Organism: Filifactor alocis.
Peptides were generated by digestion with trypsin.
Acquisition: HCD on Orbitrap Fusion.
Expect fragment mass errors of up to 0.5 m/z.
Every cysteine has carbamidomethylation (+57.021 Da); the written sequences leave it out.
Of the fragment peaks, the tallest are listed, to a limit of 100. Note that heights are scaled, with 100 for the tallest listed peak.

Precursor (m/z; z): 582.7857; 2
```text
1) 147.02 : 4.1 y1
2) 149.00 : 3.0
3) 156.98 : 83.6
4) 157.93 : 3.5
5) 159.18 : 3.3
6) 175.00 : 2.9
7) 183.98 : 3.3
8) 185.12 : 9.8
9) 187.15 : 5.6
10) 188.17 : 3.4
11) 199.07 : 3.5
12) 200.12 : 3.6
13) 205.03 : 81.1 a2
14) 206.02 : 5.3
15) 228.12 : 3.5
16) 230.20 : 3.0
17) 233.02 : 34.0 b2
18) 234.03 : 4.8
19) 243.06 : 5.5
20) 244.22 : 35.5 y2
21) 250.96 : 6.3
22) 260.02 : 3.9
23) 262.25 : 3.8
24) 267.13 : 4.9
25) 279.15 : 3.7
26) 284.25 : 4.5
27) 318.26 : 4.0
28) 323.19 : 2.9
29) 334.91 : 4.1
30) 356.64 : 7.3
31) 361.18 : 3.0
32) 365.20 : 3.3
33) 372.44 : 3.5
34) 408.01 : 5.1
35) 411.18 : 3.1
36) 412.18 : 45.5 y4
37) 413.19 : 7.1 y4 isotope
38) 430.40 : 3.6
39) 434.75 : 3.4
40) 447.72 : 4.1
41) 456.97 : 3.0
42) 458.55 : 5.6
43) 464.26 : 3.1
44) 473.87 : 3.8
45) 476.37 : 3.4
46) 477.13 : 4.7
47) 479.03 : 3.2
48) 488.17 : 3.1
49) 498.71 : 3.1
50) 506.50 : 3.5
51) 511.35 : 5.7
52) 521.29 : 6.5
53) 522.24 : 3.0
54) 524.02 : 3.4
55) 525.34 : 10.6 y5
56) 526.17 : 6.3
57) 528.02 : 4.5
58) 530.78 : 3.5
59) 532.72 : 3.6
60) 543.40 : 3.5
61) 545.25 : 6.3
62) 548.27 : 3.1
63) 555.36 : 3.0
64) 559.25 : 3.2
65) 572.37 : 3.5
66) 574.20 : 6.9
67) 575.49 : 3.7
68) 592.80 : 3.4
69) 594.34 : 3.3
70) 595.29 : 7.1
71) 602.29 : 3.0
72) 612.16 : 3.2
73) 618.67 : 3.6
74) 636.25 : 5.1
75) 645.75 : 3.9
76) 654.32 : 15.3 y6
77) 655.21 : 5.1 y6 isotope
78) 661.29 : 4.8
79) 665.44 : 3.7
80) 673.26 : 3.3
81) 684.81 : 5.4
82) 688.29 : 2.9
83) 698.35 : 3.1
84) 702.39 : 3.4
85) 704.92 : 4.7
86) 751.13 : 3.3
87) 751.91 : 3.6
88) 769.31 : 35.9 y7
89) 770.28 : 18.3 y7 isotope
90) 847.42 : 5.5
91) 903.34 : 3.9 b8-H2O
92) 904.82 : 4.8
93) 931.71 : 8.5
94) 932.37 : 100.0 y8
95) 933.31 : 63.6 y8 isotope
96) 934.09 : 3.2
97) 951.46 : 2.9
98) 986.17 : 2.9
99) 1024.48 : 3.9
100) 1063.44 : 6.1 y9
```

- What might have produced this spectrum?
  - TMYDELPAPK (confidence 0.99)

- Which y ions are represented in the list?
  y1, y2, y4, y5, y6, y7, y8 and y9.

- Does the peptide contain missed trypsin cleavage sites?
  Missed sites: 0.